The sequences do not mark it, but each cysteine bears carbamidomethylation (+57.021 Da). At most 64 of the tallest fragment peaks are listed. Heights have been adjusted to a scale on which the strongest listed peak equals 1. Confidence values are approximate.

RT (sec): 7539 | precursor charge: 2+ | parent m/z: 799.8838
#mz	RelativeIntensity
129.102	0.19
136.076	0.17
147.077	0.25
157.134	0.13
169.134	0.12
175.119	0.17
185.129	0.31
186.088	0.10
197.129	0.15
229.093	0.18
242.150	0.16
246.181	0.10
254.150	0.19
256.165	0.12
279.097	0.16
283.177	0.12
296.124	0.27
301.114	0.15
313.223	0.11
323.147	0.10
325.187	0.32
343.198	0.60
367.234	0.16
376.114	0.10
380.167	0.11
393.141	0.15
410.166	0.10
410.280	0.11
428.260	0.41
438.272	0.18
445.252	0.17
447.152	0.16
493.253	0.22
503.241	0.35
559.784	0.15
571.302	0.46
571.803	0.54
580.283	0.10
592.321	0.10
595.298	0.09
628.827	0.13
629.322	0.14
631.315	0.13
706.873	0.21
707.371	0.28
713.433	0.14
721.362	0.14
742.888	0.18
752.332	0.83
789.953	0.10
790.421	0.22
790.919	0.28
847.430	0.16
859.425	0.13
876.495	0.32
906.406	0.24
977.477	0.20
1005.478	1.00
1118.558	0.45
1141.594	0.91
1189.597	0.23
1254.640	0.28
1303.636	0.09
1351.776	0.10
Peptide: ANHGISGDPGVIANNY (confidence 99%)
Modified residues: none
Error: +2.9 ppm
Precursor neutral mass: 1597.753 Da
Residues the ladder does not order: A1-N2, G7-D8, P9-G10, N15-Y16
What each peak is: 296.124 (y2), 410.166 (y3), 847.430 (y8), 186.088 (b2), 323.147 (b3), 380.167 (b4), 493.253 (b5), 580.283 (b6), 752.332 (b8), 906.406 (b10), 1005.478 (b11), 503.241 (b11^2+), 1118.558 (b12), 559.784 (b12^2+), 1189.597 (b13), 595.298 (b13^2+), 1303.636 (b14), 279.097 (y2-NH3), 393.141 (y3-NH3), 977.477 (a11), 254.150 (int(PGV)), 367.234 (int(PGVI)), 438.272 (int(PGVIA)), 136.076 (imm. Y)

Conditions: The peptides result from digestion with trypsin. The peptide ions were fragmented by HCD; the mass spectrometer was Q Exactive.